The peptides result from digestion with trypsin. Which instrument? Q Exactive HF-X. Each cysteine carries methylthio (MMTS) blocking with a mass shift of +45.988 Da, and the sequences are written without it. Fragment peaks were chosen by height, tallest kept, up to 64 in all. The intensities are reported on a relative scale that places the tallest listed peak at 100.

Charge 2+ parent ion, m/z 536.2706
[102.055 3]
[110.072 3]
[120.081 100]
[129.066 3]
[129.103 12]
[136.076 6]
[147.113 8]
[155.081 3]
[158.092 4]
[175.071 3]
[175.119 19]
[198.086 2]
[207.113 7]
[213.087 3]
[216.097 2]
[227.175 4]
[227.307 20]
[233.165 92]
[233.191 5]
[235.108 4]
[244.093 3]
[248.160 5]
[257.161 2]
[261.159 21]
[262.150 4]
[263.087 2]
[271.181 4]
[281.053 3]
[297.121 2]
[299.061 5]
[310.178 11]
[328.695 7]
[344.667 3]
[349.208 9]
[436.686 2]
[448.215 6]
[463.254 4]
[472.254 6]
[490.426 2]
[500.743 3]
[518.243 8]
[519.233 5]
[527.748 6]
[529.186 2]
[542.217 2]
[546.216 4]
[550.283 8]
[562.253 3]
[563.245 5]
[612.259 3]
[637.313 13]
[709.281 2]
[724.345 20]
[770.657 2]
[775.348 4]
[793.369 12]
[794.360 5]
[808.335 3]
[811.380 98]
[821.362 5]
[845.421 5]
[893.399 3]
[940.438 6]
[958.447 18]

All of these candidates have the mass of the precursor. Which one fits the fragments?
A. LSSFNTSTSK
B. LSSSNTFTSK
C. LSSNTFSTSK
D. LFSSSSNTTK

Best fit: D
Matched b and y ion counts: 3 for A, 2 for B, 2 for C and 10 for D.

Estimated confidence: 99%
Ion assignments: 120.081 [Imm-F] | 129.103 [y1-H2O] | 147.113 [y1] | 175.071 [int SS] | 198.086 [int NT-H2O] | 207.113 [int FS-CO] | 216.097 [int NT] | 233.165 [a2] | 235.108 [int FS] | 248.160 [y2] | 261.159 [b2] | 349.208 [y3] | 463.254 [y4] | 550.283 [y5] | 637.313 [y6] | 724.345 [y7] | 793.369 [y8-H2O] | 794.360 [y8-NH3] | 811.380 [y8] | 940.438 [y9-H2O] | 958.447 [y9]